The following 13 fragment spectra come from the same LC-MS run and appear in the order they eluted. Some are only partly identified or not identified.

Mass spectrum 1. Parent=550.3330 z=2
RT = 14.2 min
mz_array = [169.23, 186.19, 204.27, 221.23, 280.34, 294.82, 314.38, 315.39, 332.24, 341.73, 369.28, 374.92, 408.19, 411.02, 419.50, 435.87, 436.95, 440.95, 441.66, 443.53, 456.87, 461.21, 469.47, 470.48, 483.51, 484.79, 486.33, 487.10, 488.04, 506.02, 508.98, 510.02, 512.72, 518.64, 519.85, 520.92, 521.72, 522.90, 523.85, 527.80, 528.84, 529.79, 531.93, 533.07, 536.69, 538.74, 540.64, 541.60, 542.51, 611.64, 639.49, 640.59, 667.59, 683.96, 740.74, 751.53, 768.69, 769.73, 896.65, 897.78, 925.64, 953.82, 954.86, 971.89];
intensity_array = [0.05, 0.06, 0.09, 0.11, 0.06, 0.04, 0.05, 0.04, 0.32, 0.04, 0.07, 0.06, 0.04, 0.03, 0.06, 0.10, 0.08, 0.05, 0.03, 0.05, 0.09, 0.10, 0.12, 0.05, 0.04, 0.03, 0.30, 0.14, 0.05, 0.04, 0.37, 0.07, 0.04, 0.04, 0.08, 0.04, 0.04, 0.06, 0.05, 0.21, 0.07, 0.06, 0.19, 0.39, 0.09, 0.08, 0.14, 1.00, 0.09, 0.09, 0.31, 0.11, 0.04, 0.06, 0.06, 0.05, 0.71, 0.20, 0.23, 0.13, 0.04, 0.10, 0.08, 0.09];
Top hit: RIAQAVEKK(+57.02)
Conf.: toss-up
Other candidates: RIAQAVEK(+57.02)K [long shot]
Annotation for the leading candidate: y1 +K(+57.02) = 204.27; y2 +K = 332.24; y3 +E = 461.21; b4 = 469.47; b6 +AV = 639.49; b7 +E = 768.69; b8 +K = 896.65; y1-H2O = 186.19; y2-H2O = 314.38; y8-H2O = 925.64; b7-NH3 = 751.53; p-H2O(2+) = 541.60; b4 isotope = 470.48; b6 isotope = 640.59; b7 isotope = 769.73; b8 isotope = 897.78

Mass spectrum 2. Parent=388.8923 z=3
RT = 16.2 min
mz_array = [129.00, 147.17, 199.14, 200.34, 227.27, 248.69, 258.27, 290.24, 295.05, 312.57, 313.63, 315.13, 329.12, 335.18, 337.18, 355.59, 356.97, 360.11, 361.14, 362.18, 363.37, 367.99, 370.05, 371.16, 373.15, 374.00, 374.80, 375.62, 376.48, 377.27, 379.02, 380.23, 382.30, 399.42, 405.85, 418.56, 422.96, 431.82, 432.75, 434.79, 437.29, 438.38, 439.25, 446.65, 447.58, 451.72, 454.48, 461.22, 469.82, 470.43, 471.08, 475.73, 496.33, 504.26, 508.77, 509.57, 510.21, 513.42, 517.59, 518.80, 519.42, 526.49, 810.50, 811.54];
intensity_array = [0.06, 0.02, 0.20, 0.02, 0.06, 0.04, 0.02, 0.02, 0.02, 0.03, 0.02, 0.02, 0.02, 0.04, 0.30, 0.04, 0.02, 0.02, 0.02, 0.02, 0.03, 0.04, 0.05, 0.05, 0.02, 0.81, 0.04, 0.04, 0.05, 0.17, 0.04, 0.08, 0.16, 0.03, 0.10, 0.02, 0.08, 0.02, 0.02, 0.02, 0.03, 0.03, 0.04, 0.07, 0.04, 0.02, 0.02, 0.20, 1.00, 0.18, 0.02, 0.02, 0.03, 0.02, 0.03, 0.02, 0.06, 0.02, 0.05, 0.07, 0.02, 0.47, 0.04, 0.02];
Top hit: LIKGEKYE(+57.02)K
Conf.: toss-up
Other candidates: LIKGEK(+57.02)YEK [long shot]
Annotation for the leading candidate: y3 +YE(+57.02)K = 496.33; y5(2+) +EK = 377.27; y6 +G = 810.50; y6(2+) = 405.85; y7(2+) +K = 469.82; y8(2+) +I = 526.49; b2 +LI = 227.27; b6(2+) = 335.18; b3-H2O = 337.18; a2 = 199.14; y7-NH3(2+) or y7-H2O(2+) = 461.22; y6 isotope = 811.54

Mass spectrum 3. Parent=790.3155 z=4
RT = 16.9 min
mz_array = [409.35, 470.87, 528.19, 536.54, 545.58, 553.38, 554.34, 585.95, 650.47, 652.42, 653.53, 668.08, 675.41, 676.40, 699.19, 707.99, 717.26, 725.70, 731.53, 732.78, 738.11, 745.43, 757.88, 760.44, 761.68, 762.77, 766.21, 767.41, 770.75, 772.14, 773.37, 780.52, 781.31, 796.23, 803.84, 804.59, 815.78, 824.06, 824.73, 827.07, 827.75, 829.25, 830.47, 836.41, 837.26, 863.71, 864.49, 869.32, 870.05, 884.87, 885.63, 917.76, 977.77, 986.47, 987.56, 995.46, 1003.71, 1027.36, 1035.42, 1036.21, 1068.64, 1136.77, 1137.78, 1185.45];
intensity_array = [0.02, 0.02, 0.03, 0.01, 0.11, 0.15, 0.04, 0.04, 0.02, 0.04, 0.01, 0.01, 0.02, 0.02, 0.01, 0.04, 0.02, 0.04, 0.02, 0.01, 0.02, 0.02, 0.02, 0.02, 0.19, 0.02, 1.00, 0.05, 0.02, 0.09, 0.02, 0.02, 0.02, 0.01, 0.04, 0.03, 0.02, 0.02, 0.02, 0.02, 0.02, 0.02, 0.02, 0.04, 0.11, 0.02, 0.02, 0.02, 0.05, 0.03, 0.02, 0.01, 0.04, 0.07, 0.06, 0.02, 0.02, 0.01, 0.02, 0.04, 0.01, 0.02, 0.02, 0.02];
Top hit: HRDHEHKDDEDDS(+79.97)EEDYHHVPSHGR
Conf.: very likely
Other candidates: none found
PTMs: phosphorylation on S13
Mass error: +1.0 ppm
Annotation: y5 = 553.38; y6 +V = 652.42; y9(2+) +YHH = 545.58; b5 = 675.41; b7(2+) +HK = 470.87; b9(2+) +DD = 585.95; b15(2+) = 977.77; b18-H3PO4(2+) = 1136.77; p-H3PO4(4+) = 766.21; y5 isotope = 554.34; y6 isotope = 653.53

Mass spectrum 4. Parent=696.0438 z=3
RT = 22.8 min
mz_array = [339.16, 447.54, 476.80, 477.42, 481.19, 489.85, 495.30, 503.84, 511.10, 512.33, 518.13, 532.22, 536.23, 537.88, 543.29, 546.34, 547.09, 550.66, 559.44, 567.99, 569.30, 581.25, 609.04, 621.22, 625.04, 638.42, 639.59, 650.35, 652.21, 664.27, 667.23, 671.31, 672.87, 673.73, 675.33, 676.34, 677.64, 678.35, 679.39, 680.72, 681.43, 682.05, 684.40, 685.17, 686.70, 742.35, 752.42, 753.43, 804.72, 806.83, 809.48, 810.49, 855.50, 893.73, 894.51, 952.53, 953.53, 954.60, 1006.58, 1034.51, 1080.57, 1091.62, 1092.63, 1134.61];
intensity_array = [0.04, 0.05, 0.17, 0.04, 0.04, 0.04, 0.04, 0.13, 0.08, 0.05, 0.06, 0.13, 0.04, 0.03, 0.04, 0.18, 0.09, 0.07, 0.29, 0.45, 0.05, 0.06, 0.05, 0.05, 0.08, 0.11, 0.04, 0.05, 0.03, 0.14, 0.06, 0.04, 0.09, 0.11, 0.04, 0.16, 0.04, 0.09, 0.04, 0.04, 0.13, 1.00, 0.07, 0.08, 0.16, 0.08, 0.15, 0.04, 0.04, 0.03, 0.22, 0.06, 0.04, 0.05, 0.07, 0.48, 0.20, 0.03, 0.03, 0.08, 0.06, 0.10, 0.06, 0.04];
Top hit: K(+43.01)KGQHAAEIQPLAQSHATK
Conf.: long shot
Other candidates: (+43.01)-KKGQHAAEIQPLAQSHATK [long shot]
Annotation for the leading candidate: y5 = 543.29; y6 +Q = 671.31; y7 +A = 742.35; y8 +L = 855.50; y9 +P = 952.53; y9(2+) = 476.80; y10 +Q = 1080.57; b9 = 1006.58; b9(2+) = 503.84; b10 +Q = 1134.61; b10(2+) = 567.99; b12(2+) +PL = 672.87; b6-H2O = 675.33; b6-NH3 = 676.34; b12-H2O(2+) or b12-NH3(2+) = 664.27; y9 isotope = 953.53

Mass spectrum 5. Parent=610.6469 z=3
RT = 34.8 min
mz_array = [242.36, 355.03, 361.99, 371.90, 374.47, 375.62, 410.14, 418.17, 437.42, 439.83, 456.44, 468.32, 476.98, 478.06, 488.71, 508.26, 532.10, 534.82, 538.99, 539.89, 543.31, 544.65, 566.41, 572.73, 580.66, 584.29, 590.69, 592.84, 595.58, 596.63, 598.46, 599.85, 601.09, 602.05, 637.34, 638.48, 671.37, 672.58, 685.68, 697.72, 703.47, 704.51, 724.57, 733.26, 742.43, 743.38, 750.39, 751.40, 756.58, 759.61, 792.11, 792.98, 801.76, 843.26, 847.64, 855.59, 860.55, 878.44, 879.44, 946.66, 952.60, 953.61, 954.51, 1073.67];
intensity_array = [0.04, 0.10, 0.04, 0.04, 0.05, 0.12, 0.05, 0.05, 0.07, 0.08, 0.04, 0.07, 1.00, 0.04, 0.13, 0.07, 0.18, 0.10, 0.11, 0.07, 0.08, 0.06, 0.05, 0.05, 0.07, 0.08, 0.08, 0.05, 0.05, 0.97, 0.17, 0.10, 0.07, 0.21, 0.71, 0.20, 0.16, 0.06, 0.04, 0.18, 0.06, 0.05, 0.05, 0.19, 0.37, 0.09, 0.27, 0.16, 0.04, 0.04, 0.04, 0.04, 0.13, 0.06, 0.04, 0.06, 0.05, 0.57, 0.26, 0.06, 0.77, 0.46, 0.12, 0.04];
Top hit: (+43.01)-GQHAAEIQPLAQSHATK
Conf.: likely
Other candidates: none found
Annotation: y4 = 456.44; y5 +S = 543.31; y6 +Q = 671.37; y7 +A = 742.43; y8 +L = 855.59; y9 +P = 952.60; y9(2+) = 476.98; y13(2+) = 697.72; y14(2+) +A = 733.26; y15(2+) +H = 801.76; y15(3+) = 534.82; b5 = 508.26; b6 +E = 637.34; b7 +I = 750.39; b7(2+) = 375.62; b8 +Q = 878.44; b8(2+) = 439.83; b9(2+) +P = 488.71; b14(2+) = 756.58; b15(2+) +A = 792.11; b6 isotope = 638.48; y7 isotope = 743.38; b7 isotope = 751.40; b8 isotope = 879.44; y9 isotope = 953.61

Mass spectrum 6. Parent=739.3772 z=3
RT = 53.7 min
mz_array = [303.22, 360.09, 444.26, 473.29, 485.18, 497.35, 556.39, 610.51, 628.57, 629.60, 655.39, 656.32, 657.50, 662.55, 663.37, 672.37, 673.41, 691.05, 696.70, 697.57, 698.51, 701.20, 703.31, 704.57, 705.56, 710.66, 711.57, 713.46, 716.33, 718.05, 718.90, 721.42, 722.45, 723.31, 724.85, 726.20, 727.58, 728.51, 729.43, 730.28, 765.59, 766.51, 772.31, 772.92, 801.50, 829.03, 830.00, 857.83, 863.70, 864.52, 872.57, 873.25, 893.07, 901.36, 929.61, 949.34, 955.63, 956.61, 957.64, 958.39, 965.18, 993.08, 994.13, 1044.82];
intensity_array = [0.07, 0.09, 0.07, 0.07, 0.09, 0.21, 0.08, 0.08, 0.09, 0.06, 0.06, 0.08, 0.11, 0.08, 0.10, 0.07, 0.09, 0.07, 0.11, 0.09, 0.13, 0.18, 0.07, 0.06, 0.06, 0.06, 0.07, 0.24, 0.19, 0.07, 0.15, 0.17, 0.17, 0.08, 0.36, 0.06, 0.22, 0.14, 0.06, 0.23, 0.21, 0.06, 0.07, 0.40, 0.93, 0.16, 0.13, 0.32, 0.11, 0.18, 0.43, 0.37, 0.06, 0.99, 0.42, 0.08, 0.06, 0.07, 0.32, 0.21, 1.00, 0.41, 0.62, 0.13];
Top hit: unassigned

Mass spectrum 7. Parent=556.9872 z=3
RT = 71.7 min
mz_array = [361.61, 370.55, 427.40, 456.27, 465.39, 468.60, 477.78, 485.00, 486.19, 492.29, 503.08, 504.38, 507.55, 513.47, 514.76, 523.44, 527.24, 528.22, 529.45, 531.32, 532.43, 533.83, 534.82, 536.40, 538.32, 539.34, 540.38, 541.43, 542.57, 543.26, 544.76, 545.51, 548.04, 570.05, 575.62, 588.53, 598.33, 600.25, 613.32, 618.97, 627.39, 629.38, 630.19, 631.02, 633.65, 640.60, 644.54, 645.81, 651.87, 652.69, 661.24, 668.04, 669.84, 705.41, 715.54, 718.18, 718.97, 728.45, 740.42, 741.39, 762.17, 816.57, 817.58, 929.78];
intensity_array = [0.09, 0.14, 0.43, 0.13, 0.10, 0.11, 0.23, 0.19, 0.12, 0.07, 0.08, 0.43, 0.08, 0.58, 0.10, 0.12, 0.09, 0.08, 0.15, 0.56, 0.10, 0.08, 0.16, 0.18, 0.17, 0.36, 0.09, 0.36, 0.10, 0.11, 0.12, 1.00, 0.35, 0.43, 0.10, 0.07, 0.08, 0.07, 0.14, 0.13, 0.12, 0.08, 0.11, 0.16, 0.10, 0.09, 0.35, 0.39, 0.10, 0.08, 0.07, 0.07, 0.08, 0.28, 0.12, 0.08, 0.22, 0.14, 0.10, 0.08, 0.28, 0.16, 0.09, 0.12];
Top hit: KH(+57.02)GC(+57.02)TVLTALGTILK
Conf.: long shot
Other candidates: K(+57.02)HGC(+57.02)TVLTALGTILK [long shot]; (+57.02)-KHGC(+57.02)TVLTALGTILK [long shot]
Annotation for the leading candidate: y5 = 531.32; y6 +L = 644.54; y7 +A = 715.54; y8 +T = 816.57; y9 +L = 929.78; y9(2+) = 465.39; y12(2+) +C(+57.02)TV = 645.81; b6 = 740.42; b7(2+) +L = 427.40; b8(2+) +T = 477.78; b9(2+) +A = 513.47; b10(2+) +L = 570.05; b11(2+) +G = 598.33; b13(2+) +TI = 705.41; b9-H2O(2+) = 504.38; b14(2+) or y14-H2O(2+) = 762.17; y5 isotope = 532.43; y8 isotope = 817.58

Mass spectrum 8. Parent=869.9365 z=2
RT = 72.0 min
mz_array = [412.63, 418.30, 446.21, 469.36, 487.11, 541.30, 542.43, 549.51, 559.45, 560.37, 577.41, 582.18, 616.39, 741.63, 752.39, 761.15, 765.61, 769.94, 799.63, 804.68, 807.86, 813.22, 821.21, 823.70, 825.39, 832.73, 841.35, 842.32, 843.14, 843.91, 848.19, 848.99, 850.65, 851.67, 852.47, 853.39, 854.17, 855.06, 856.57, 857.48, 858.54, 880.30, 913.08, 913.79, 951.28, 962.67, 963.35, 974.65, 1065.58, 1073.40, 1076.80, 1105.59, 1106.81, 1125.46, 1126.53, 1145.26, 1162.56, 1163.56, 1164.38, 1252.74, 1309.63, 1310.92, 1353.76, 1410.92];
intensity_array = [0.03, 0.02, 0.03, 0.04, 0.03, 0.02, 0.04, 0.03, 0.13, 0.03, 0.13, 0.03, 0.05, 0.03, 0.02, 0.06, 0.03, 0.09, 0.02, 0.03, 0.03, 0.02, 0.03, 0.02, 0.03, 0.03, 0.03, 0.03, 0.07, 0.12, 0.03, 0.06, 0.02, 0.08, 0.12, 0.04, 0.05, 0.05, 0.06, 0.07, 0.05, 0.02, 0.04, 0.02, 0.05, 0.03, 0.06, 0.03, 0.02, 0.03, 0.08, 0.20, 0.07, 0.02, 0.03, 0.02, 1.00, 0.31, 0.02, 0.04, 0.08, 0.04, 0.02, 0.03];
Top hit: LSQTFPNADFAE(+57.02)ITK
Conf.: long shot
Other candidates: LSQTFPNADFAEITK(+57.02) [long shot]
Annotation for the leading candidate: y7 = 880.30; y9 +NA = 1065.58; y10 +P = 1162.56; y11 +F = 1309.63; y13(2+) +QT = 769.94; b5 = 577.41; b9 = 974.65; b5-H2O = 559.45; b8-H2O = 841.35; b8-NH3 = 842.32; y10 isotope = 1163.56

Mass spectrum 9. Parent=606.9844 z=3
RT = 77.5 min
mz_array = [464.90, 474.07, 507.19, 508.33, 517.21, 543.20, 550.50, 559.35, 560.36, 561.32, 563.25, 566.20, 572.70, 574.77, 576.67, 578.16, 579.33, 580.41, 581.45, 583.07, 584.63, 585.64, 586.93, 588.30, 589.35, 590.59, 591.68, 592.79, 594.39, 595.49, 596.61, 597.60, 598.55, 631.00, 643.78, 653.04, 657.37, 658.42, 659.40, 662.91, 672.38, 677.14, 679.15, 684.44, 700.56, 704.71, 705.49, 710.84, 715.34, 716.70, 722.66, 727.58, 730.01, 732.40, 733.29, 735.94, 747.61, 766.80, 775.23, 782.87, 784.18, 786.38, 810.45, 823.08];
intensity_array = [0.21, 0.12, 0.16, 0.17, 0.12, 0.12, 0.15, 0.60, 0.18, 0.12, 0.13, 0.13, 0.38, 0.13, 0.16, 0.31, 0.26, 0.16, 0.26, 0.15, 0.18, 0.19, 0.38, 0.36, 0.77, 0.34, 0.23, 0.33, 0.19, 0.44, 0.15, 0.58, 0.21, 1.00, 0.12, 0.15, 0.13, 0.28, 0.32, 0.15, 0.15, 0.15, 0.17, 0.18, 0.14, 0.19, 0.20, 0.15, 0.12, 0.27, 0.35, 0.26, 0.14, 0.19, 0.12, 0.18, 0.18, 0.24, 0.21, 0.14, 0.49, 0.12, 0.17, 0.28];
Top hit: (+43.01)-TGEC(+57.02)KITLSQVGDVLR
Conf.: toss-up
Other candidates: TGEC(+57.02)K(+43.01)ITLSQVGDVLR [long shot]
Annotation for the leading candidate: y5 = 559.35; y6 +V = 658.42; y7 +Q = 786.38; b6 = 732.40; b9(2+) +TLS = 517.21; b10(2+) +Q = 581.45; b11(2+) +V = 631.00; b12(2+) +G = 659.40; b15(2+) +DVL = 823.08; y5 isotope = 560.36

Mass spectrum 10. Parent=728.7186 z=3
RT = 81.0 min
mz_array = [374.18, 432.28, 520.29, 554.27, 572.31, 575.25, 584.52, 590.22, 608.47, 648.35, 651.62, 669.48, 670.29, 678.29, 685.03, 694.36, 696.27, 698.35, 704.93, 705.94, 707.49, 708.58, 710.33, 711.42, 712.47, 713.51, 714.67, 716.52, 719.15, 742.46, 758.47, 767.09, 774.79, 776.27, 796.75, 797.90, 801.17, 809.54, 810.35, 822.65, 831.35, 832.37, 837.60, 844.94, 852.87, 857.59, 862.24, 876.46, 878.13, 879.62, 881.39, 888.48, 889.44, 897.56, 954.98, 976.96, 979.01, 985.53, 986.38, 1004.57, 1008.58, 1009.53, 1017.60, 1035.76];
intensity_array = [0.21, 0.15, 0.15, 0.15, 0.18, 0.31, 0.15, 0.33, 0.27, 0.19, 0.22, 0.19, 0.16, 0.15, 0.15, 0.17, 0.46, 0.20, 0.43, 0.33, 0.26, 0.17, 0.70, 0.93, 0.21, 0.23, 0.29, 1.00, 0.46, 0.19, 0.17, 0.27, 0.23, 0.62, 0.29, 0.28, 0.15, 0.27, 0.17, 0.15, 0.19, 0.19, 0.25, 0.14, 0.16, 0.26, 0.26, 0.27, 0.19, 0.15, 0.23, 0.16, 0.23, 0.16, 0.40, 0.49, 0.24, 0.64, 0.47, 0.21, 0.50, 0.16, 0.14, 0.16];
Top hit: NLAGK(+57.02)TPTDLVQLWQADTR
Conf.: long shot
Other candidates: (+57.02)-NLAGKTPTDLVQLWQADTR [long shot]; NLAGKTPTD(+57.02)LVQLWQADTR [long shot]
Annotation for the leading candidate: y5 = 590.22; y6 +W = 776.27; y7 +L = 889.44; y8 +Q = 1017.60; y14(2+) = 822.65; y17(2+) +AGK(+57.02) = 979.01; y18(2+) +L = 1035.76; b11(2+) = 584.52; b12(2+) +Q = 648.35; b13(2+) +L = 704.93; b15(2+) +WQ = 862.24; b16(2+) +A = 897.56; b17(2+) +D = 954.98; y3-NH3 = 374.18; y5-H2O = 572.31

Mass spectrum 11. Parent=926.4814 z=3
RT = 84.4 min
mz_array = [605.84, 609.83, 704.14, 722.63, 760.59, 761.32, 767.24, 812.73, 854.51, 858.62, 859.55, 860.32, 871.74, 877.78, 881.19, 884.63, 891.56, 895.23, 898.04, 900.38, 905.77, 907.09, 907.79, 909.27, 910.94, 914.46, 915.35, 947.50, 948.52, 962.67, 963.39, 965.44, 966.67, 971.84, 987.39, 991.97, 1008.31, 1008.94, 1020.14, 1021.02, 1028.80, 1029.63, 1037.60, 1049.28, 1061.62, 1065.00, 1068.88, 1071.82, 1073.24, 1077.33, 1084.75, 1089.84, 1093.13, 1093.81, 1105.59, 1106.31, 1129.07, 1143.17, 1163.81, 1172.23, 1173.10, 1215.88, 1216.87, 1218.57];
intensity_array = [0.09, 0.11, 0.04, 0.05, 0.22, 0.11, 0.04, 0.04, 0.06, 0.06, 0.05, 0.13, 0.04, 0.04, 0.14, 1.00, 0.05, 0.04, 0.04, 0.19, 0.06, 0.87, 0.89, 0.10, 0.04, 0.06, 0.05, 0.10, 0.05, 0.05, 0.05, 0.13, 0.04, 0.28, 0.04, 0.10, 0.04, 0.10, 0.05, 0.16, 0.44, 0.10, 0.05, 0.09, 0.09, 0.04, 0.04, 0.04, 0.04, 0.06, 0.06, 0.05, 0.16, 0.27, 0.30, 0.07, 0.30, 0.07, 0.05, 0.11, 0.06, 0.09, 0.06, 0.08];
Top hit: SLFSSAENEPPVPLVGNW(+31.99)RPPQPVK
Conf.: likely
Other candidates: none found
Annotation: y10(2+) = 605.84; y13(2+) +PLV = 760.59; y15(2+) +PV = 858.62; y16(2+) +P = 907.09; y17(2+) +E = 971.84; y18(2+) +N = 1028.80; y19(2+) +E = 1093.13; y20(2+) +A = 1129.07; y21(2+) +S = 1172.23; y22(2+) +S = 1215.88; b9 = 965.44; b20(2+) = 1105.59; b9-H2O = 947.50; b9-H2O isotope = 948.52

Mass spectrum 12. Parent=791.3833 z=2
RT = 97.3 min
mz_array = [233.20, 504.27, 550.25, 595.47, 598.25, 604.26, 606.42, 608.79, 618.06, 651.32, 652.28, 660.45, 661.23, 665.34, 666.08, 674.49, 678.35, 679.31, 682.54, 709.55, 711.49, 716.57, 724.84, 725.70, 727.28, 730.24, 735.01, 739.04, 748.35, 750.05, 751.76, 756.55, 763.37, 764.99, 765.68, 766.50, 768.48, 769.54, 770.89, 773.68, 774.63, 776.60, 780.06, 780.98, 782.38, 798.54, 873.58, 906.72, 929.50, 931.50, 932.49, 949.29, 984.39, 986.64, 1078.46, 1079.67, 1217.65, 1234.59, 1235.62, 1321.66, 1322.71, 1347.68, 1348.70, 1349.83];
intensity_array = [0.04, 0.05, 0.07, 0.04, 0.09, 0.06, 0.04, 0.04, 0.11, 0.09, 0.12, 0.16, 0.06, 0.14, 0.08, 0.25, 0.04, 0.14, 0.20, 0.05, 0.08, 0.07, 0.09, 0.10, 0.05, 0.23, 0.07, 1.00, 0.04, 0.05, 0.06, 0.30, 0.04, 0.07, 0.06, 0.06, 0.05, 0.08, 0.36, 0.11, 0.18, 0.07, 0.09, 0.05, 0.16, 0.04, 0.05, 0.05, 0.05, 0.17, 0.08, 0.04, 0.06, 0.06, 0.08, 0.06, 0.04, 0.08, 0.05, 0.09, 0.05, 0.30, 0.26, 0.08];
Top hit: LFDQFFGEHLLES
Conf.: near certain
Other candidates: none found
PTMs: none
Mass error: +0.6 ppm
Annotation: y5 = 598.25; y6 +E = 727.28; y8 +FG = 931.50; y9 +F = 1078.46; y11 +DQ = 1321.66; y12(2+) +F = 735.01; b4 = 504.27; b5 +F = 651.32; b8 +FGE = 984.39; b10 +HL = 1234.59; b10(2+) = 618.06; b11 +L = 1347.68; b11(2+) = 674.49; b12(2+) +E = 739.04; y7-H2O = 766.50; y11-H2O(2+) = 652.28; b10-NH3 = 1217.65; a2 = 233.20; p-H2O(2+) = 782.38; y8 isotope = 932.49; b10 isotope = 1235.62; y11 isotope = 1322.71; b11 isotope = 1348.70

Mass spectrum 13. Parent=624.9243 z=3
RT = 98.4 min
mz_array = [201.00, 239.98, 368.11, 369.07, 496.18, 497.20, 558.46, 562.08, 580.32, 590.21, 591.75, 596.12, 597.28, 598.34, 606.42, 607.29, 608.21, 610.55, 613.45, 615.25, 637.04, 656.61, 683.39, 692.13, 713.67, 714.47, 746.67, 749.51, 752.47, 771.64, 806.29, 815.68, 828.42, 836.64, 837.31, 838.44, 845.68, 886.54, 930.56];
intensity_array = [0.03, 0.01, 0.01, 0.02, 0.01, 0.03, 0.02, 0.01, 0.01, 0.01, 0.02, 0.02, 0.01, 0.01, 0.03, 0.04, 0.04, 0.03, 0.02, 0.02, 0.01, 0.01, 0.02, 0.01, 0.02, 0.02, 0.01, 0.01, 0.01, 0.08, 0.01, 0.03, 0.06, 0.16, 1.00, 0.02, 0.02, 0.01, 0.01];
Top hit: unidentified

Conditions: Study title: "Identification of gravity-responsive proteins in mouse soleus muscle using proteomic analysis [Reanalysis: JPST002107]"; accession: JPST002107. Species of origin: Mus musculus. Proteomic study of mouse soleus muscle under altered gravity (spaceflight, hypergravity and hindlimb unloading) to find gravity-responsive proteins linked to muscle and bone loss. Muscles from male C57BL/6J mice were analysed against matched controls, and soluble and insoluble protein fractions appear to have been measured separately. Experimental condition: strain: C57BL/6J; material: soleus muscle; treatment: hypergravity. Proteins were subjected to digestion with trypsin. Acquisition instrument: LTQ Orbitrap Elite. Expect fragment mass errors of up to 0.5 m/z.